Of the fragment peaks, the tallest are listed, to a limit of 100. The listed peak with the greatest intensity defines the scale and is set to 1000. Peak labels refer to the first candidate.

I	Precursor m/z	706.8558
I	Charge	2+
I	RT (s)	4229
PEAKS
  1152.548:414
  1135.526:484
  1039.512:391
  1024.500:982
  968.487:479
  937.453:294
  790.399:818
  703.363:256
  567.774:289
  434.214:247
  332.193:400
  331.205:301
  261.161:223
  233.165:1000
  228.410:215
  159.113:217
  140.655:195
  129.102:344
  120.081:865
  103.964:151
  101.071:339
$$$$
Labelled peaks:
* 332.193 = y3+
* 703.363 = y6+
* 790.399 = y7+
* 937.453 = y8+
* 1024.500 = y9+
* 261.161 = b2+
* 1152.548 = b10+
* 129.102 = y1-H2O+
* 567.774 = y10-H2O++
* 1135.526 = b10-NH3+
* 233.165 = a2+
* 101.071 = Imm-Q
* 120.081 = Imm-F
Assignment: LFQSFSLEEANK [secure, 99%]
Modifications: none
Molecular formula: C64H97N15O21
Explained intensity: 75%
Protein: Tyrosine kinase-like (TKL) protein (TGME49_234970, S8GEB4)
Residues the ladder does not order: L1-F2, L7-E9, N11-K12

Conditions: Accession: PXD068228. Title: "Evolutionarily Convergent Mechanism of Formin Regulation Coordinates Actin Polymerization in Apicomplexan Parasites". Sampled organism(s): Toxoplasma gondii ME49. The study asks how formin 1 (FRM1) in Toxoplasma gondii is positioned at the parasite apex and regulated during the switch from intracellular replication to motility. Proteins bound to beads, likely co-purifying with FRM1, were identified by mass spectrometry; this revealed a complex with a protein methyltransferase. Sample conditions: strain: ME49; extract: in-gel tryptic digest. Peptides were produced with trypsin as the protease. What were the spectra measured on? Orbitrap Eclipse.